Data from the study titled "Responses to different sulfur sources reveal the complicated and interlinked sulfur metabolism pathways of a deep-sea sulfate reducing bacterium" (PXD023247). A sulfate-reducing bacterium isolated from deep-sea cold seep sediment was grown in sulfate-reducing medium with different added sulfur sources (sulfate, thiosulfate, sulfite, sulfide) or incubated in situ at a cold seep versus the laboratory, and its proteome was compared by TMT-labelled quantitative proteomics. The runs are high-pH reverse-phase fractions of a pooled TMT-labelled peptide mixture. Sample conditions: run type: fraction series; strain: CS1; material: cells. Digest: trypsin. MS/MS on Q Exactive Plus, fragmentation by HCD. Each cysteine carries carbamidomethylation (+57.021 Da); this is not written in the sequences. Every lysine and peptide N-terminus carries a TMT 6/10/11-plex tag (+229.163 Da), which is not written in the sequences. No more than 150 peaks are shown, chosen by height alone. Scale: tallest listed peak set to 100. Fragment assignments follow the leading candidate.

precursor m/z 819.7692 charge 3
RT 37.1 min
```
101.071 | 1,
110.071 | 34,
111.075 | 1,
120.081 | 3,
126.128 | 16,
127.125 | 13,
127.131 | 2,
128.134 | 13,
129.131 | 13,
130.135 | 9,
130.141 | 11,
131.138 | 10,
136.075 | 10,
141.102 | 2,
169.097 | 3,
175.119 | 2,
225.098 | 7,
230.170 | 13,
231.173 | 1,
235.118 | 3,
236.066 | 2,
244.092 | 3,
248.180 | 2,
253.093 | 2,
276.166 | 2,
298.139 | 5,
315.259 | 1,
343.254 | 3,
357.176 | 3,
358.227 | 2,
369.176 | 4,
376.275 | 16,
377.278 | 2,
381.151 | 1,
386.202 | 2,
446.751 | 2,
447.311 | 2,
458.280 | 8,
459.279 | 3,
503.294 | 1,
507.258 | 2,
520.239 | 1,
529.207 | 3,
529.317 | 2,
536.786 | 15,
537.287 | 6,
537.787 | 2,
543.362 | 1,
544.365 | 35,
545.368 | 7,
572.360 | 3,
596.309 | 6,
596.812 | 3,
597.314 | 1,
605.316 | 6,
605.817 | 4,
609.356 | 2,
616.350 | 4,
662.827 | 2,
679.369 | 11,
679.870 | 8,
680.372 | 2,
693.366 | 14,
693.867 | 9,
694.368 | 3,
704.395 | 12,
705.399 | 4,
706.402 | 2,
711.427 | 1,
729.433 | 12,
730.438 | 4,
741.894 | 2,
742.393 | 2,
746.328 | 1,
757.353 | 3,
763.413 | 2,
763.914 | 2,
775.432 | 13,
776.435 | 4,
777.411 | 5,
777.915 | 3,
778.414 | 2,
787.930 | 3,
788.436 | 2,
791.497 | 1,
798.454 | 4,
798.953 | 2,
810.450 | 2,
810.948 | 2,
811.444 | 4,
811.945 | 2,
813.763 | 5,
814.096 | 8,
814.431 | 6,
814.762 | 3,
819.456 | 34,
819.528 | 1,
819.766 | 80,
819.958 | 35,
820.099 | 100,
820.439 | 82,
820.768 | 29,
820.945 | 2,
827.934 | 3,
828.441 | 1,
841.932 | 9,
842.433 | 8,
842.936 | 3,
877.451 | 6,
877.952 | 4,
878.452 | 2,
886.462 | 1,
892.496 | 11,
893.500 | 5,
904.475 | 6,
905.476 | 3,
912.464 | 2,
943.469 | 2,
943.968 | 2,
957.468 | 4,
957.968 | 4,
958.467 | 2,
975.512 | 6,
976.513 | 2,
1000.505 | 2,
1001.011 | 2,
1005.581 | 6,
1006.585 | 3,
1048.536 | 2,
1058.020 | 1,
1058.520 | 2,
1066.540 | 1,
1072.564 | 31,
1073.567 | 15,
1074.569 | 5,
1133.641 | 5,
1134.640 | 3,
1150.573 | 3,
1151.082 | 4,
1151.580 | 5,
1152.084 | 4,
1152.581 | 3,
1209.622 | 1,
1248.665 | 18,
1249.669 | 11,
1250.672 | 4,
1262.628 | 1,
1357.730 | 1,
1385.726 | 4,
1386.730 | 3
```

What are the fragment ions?
376.275 y1 +K, 447.311 y2 +A, 544.365 y3 +P, 704.395 y4 +C, 775.432 y5 +A, 904.475 y6 +E, 975.512 y7 +A, 1072.564 y8 +P, 536.786 y8^2, 1209.622 y9 +H, 605.316 y9^2, 662.827 y10^2 +D, 1000.505 y16^2, 1058.020 y17^2 +D, 343.254 b1 +L, 458.280 b2 +D, 529.317 b3 +A, 616.350 b4 +S, 729.433 b5 +I, 892.496 b6 +Y, 1005.581 b7 +L, 1133.641 b8 +Q, 1248.665 b9 +D, 1385.726 b10 +H, 693.366 b10^2, 741.894 b11^2 +P, 777.411 b12^2 +A, 841.932 b13^2 +E, 877.451 b14^2 +A, 957.468 b15^2 +C, 886.462 y6-H2O, 596.309 y9-H2O^2, 912.464 y14-H2O^2, 711.427 b5-H2O, 315.259 a1, 1357.730 a10, 813.763 precursor-H2O^3, 819.766 precursor^3, 141.102 PA-CO internal, 169.097 PA internal, 225.098 DH-CO internal, 235.118 HP internal, 244.092 QD internal, 253.093 DH internal, 298.139 PAE internal, 357.176 LQD internal, 369.176 PAEA internal, 381.151 QDH internal, 520.239 YLQD internal, 529.207 PAEAC internal, 101.071 Imm-Q, 110.071 Imm-H, 136.075 Imm-Y, 230.170 intact tag, 126.128 reporter, 127.125 reporter, 127.131 reporter, 128.134 reporter, 129.131 reporter, 130.135 reporter, 130.141 reporter, 131.138 reporter, 111.075 Imm-H 13C, 231.173 intact tag 13C, 377.278 y1 13C, 537.287 y8^2 13C, 537.787 y8^2 13C2, 545.368 y3 13C, 596.812 y9-H2O^2 13C, 597.314 y9-H2O^2 13C2, 605.817 y9^2 13C, 693.867 b10^2 13C, 694.368 b10^2 13C2, 705.399 y4 13C, 706.402 y4 13C2, 730.438 b5 13C, 742.393 b11^2 13C, 776.435 y5 13C, 777.915 b12^2 13C, 778.414 b12^2 13C2, 814.096 precursor-H2O^3 13C, 814.431 precursor-H2O^3 13C2, 814.762 precursor-H2O^3 13C3, 820.099 precursor^3 13C, 820.439 precursor^3 13C2, 820.768 precursor^3 13C3, 842.433 b13^2 13C, 842.936 b13^2 13C2, 877.952 b14^2 13C, 878.452 b14^2 13C2, 893.500 b6 13C, 905.476 y6 13C, 957.968 b15^2 13C, 958.467 b15^2 13C2, 976.513 y7 13C, 1001.011 y16^2 13C, 1006.585 b7 13C, 1058.520 y17^2 13C, 1073.567 y8 13C, 1074.569 y8 13C2, 1134.640 b8 13C, 1249.669 b9 13C, 1250.672 b9 13C2, 1386.730 b10 13C

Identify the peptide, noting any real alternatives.
LDASIYLQDHPAEACPAK (99%)

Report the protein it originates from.
Alkyl hydroperoxide reductase C (DQK91_12665, A0A6P1ZEE0), residues 174 to 191.

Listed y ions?
y1, y2, y3, y4, y5, y6, y7, y8, y9, y10, y16 and y17.